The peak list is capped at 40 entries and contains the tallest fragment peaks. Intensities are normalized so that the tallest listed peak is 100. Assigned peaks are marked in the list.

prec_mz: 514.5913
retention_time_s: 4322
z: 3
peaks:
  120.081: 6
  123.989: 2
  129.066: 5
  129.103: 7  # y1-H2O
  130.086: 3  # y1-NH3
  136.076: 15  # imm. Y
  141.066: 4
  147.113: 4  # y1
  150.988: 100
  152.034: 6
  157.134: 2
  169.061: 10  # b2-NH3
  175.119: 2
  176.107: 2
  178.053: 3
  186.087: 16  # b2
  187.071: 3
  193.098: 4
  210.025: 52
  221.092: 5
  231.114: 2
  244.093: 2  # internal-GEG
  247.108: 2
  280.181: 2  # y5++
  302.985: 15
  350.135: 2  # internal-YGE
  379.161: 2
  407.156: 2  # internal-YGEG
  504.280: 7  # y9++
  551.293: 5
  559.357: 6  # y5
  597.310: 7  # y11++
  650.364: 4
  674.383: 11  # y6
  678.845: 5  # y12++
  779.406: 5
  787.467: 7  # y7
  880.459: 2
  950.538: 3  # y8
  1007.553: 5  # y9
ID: GQYGEGYIDGKQVK, almost certain, 99%
Modifications: none; Molecular formula: C68H104N18O23; Calculated mass: 1540.7522 Da; Explained intensity: 33%; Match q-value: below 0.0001; Neutral mass: 1540.752 Da

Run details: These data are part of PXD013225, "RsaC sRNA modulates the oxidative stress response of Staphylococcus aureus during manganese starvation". Biological source: Staphylococcus aureus. Sample conditions: material: cytoplasmic proteins; method: label-free nanoLC-MS/MS. For digestion, trypsin was used.